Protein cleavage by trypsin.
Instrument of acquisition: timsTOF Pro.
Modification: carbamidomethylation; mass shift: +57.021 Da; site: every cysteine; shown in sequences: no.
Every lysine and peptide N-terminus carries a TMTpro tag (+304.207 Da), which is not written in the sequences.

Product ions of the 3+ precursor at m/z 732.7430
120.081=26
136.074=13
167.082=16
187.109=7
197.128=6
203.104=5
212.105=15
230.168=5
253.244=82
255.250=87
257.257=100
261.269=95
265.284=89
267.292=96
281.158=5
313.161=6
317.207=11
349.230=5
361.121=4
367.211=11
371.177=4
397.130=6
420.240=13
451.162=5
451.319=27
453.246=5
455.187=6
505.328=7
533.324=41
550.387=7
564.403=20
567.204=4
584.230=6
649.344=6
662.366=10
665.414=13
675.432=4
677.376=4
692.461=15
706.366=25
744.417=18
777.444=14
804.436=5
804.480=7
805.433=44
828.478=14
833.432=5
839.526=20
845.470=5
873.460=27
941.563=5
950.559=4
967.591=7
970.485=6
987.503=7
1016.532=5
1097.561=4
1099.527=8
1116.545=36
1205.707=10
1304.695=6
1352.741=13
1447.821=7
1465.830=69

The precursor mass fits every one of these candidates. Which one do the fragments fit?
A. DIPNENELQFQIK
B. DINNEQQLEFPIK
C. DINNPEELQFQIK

It is A, DIPNENELQFQIK.

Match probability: 99%
Fragment assignments: 120.08 imm(F) | 420.24 b1 | 451.32 y1 | 455.19 internal-PNEN | 505.33 a2 | 533.32 b2 | 564.40 y2 | 584.23 internal-PNENE | 675.43 y3-NH3 | 692.46 y3 | 744.42 b4 | 839.53 y4 | 845.47 a5 | 873.46 b5 | 950.56 y5-NH3 | 967.59 y5 | 970.49 b6-NH3 | 987.50 b6 | 1099.53 b7-NH3 | 1116.55 b7
Further peaks fit a co-eluting peptide: DGTAGVPNLQLYDVK (3+, m/z 733.41): 550.39 y2 | 649.34 b4 | 665.41 y3 | 706.37 b5 | 805.43 b6 | 828.48 y4 | 941.56 y5 | 1016.53 b8